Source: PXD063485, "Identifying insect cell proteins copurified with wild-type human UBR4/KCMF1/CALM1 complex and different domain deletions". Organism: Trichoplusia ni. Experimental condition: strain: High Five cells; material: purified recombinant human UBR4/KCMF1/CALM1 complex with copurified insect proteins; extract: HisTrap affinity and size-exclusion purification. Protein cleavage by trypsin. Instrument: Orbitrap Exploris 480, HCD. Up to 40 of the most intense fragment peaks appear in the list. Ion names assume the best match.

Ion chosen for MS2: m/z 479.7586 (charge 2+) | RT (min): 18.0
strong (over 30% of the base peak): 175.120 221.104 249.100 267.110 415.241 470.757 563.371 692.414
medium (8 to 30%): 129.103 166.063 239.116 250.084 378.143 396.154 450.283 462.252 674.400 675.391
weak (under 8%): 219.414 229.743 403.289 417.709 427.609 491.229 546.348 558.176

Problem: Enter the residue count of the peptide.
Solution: Residues: 7.

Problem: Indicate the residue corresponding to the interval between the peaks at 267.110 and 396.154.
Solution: The spacing of 129.044 matches glutamate (E), whose residue mass is 129.043.

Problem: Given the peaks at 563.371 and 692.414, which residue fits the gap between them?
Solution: The match is glutamate (E): gap 129.043, residue mass 129.043.

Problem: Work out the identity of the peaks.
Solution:
* 175.120 = y(1)
* 239.116 = a(2)
* 249.100 = b(2)-H2O
* 267.110 = b(2)
* 378.143 = b(3)-H2O
* 396.154 = b(3)
* 415.241 = y(6)²⁺
* 450.283 = y(3)
* 470.757 = p-H2O²⁺
* 491.229 = b(4)-H2O
* 546.348 = y(4)-NH3
* 563.371 = y(4)
* 674.400 = y(5)-H2O
* 675.391 = y(5)-NH3
* 692.414 = y(5)

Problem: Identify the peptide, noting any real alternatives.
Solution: EHEIFKR (near certain)